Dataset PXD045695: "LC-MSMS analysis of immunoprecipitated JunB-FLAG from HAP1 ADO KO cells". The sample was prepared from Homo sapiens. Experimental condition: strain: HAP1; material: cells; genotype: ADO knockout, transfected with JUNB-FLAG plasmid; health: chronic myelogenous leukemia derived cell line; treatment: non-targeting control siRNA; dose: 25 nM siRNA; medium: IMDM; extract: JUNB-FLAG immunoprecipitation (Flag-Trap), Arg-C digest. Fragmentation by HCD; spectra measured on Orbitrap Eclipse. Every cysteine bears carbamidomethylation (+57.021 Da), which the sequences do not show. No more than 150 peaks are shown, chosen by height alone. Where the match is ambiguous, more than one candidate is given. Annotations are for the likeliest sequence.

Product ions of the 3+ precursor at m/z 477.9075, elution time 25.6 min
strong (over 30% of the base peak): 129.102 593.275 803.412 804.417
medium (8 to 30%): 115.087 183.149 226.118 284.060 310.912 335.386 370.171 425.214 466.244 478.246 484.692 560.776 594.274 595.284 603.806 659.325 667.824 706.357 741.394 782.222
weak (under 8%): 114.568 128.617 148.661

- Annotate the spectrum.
  * 226.12 = b2
* 370.17 = b4
* 593.28 = y5
* 594.27 = y5 iso1
* 603.81 = y11(2+)
* 659.33 = y12-NH3(2+)
* 667.82 = y12(2+)
* 706.36 = y6
* 803.41 = y7
* 804.42 = y7 iso1

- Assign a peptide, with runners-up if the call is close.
  PQSGMKPLTEGMR, confident

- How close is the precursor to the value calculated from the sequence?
  Against the calculated m/z of 477.9076, the error is -0.2 ppm.

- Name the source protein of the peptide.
  Diphthine methyltransferase (DPH7, Q9BTV6), residues 392 to 404.

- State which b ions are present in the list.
  b2 and b4.